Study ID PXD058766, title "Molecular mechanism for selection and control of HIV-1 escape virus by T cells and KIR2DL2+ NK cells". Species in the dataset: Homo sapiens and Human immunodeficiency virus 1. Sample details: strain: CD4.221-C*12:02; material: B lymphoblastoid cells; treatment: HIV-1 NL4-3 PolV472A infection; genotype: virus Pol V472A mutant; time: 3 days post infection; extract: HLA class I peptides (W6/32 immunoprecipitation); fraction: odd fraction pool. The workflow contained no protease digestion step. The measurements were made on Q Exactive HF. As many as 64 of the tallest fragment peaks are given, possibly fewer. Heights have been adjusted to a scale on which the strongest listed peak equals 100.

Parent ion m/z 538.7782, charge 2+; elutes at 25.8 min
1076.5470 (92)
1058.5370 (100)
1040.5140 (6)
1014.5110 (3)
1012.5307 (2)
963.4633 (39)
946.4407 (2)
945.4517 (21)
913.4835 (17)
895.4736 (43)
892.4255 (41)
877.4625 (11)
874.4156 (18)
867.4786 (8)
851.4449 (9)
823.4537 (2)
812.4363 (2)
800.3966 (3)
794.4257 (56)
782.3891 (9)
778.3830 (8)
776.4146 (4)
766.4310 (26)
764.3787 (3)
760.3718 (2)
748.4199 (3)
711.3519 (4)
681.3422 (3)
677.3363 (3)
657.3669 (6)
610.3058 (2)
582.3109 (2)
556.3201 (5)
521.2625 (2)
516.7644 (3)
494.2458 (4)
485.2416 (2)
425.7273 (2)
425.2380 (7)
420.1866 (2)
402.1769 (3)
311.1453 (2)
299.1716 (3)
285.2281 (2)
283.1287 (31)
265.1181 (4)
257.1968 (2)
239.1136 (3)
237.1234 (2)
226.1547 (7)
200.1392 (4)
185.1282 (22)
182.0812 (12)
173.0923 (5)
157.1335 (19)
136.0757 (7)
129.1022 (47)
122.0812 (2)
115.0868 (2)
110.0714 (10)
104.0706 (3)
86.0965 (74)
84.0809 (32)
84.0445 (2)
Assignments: 182.0812 is y1 +Y | 283.1287 is y2 +T | 420.1866 is y3 +H | 677.3363 is y5 +RT | 778.3830 is y6 +T | 892.4255 is y7 +N | 963.4633 is y8 +A | 185.1282 is b2 +IA | 299.1716 is b3 +N | 556.3201 is b5 +TR | 657.3669 is b6 +T | 794.4257 is b7 +H | 895.4736 is b8 +T | 265.1181 is y2-H2O | 402.1769 is y3-H2O | 760.3718 is y6-H2O | 874.4156 is y7-H2O | 945.4517 is y8-H2O | 946.4407 is y8-NH3 | 776.4146 is b7-H2O | 877.4625 is b8-H2O | 157.1335 is a2 | 766.4310 is a7 | 867.4786 is a8 | 1076.5470 is precursor | 239.1136 is int TH | 86.0965 is immonium L/I | 110.0714 is immonium H | 136.0757 is immonium Y
Best candidate: IANTRTHTY 0.99
Formula: C46H73N15O15
Monoisotopic mass: 1075.5411 Da
Share of listed intensity explained: 66%
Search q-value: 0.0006
Source protein: DNA-directed RNA polymerase II subunit RPB2 (POLR2B, P30876)
Protein positions: 1127-1135
Precursor neutral mass: 1075.542 Da